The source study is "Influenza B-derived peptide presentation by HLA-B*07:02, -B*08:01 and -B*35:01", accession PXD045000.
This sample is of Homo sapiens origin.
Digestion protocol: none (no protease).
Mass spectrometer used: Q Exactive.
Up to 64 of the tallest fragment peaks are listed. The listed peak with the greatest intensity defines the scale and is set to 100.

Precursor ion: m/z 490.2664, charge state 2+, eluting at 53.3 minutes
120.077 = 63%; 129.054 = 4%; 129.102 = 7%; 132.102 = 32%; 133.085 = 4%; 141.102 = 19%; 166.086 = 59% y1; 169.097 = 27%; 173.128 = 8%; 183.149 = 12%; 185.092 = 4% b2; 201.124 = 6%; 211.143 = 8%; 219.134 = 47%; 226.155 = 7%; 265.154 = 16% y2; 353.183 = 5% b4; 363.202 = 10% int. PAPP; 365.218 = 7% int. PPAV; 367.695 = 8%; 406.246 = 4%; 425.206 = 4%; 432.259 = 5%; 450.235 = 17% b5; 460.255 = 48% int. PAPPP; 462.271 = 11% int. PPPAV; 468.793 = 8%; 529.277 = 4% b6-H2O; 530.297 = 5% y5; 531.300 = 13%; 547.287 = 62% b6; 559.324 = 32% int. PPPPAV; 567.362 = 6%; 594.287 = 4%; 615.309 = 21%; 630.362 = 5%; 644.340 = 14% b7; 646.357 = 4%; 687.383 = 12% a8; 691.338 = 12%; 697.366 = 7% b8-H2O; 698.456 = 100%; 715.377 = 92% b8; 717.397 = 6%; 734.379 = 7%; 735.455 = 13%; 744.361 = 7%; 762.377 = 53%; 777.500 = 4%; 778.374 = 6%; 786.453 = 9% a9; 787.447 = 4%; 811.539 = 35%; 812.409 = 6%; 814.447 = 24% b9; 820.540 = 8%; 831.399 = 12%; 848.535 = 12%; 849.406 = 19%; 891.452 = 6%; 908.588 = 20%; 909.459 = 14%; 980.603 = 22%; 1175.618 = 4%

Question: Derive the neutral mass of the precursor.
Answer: 978.518 Da, from (m/z − 1.00728) × 2.

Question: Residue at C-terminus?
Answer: Phenylalanine [F].

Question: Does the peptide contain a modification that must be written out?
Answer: No, none.

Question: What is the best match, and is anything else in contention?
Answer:
* SPAPPPPAVF | very high, 99%

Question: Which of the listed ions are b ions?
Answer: b2, b4, b5, b6, b7, b8 and b9.